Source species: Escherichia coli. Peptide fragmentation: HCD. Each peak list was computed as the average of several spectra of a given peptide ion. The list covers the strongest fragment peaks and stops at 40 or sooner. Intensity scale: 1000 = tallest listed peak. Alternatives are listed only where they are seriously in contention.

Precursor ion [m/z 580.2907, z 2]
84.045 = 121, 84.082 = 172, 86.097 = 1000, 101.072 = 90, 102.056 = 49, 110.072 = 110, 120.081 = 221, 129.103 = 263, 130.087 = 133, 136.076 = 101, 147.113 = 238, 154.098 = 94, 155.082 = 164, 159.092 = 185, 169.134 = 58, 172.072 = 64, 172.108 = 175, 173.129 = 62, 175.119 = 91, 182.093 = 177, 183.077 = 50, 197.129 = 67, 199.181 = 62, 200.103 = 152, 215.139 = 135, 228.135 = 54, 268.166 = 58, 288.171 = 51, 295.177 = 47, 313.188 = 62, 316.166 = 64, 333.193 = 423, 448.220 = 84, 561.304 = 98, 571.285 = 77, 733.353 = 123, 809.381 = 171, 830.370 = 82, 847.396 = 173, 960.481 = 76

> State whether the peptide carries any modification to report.
Negative.

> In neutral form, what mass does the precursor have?
A neutral mass of 1158.567 Da follows from (m/z − 1.00728) × 2.

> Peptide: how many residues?
The peptide has 10 residues.

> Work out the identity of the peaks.
* 84.05 = imm(Q-NH3)
* 84.08 = imm(K-NH3)
* 86.10 = imm(L/I)
* 101.07 = a1
* 129.10 = y1-H2O
* 130.09 = y1-NH3
* 147.11 = y1
* 159.09 = imm(W)
* 172.07 = int NG
* 172.11 = a2
* 182.09 = b2-H2O
* 183.08 = b2-NH3
* 200.10 = b2
* 228.14 = int IN
* 295.18 = b3-H2O
* 313.19 = b3
* 316.17 = y2-NH3
* 333.19 = y2
* 448.22 = y3
* 561.30 = y4
* 571.29 = parent-H2O++
* 733.35 = y6
* 809.38 = b8-H2O
* 830.37 = y7-NH3
* 847.40 = y7
* 960.48 = y8

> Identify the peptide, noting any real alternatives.
QAINGDLDWK
Estimated probability: 0.99